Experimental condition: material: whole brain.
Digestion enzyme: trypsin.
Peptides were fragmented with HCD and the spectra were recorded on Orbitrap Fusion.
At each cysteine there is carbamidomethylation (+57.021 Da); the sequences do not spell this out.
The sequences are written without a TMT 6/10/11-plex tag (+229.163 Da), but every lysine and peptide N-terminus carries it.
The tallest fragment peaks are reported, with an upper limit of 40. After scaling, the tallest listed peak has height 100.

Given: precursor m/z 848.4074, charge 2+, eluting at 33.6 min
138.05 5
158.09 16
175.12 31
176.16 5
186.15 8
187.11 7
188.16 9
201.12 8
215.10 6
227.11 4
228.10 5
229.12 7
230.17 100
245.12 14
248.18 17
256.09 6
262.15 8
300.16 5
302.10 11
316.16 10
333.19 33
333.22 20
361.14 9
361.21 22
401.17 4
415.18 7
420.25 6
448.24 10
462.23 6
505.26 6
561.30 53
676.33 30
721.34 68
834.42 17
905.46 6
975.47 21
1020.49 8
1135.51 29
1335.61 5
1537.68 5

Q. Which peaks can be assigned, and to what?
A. 158.09: y1-NH3, 175.12: y1, 187.11: int DV-CO, 201.12: int DL-CO, 215.10: int DV, 229.12: int DL, 230.17: whole tag, 245.12: y2-NH3, 262.15: y2, 300.16: int DLA, 302.10: int ADD, 316.16: y3-NH3, 333.19: y3, 333.22: a1, 361.14: int SGTD, 361.21: b1, 401.17: int ADDV, 415.18: int DLAD, 420.25: a2, 448.24: b2, 462.23: y4, 505.26: b3, 561.30: y5, 676.33: y6, 721.34: b5, 834.42: b6, 905.46: b7, 975.47: y9, 1020.49: b8, 1135.51: b9, 1335.61: y13

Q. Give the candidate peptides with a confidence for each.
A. MSGTDLADDVEASR
Conf.: firm
Lower-ranked matches: -

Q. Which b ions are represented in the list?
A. b1, b2, b3, b5, b6, b7, b8 and b9.

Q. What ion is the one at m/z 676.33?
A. At m/z 676.33: y6, corresponding to the last 6 residues (DVEASR), charge 1+.

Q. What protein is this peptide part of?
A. Regulator of G-protein signaling 3 (Rgs3, P49797), residues 776 to 789.